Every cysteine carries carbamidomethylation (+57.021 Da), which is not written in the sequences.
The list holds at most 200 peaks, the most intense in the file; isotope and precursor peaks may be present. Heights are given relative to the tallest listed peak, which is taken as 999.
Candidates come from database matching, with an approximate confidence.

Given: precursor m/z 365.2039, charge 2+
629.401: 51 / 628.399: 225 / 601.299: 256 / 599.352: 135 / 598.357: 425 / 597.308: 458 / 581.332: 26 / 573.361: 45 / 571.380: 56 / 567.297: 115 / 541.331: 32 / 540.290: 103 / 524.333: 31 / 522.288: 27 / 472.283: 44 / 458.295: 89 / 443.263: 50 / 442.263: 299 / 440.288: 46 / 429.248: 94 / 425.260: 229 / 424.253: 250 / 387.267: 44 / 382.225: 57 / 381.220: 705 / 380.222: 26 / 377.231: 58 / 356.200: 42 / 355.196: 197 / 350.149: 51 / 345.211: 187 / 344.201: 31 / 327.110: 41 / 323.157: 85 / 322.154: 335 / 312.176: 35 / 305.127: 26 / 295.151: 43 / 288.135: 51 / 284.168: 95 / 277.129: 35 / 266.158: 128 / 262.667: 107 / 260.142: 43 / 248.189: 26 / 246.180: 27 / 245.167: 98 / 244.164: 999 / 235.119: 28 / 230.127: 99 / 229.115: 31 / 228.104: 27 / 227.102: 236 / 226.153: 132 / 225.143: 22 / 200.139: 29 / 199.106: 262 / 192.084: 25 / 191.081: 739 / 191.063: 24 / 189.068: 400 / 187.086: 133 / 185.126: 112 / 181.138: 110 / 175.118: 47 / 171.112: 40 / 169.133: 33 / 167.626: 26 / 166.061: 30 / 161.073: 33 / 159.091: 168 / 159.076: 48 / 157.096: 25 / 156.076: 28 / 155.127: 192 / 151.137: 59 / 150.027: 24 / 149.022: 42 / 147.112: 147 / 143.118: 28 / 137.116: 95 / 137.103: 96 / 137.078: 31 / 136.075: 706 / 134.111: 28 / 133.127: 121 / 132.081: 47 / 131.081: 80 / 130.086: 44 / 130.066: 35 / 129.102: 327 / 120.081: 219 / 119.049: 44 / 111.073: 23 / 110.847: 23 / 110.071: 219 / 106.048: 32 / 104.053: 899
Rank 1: MGVPTPK
Probability: 90%
Theoretical neutral mass: 728.3891 Da
Precursor mass error: +5.7 ppm
Source protein: D-ribitol-5-phosphate cytidylyltransferase (CRPPA, A4D126)
Protein's organism: Homo sapiens
Residues the ladder does not order: none
Fragment matches:
244.164  y(2)
104.053  imm(M)
598.357  y(6)
189.068  b(2)
129.102  y(1)-H2O
442.263  y(4)
424.253  y(4)-H2O
355.196  internal-GVPT
345.211  y(3)
147.112  y(1)
226.153  y(2)-H2O
245.167  y(2) iso1
288.135  b(3)
443.263  y(4) iso1
130.086  y(1)-NH3
260.142  a(3)
356.200  internal-GVPT iso1
161.073  a(2)
541.331  y(5)
581.332  y(6)-NH3

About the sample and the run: Sample: Homo sapiens. Digest: trypsin. Fragmented by HCD.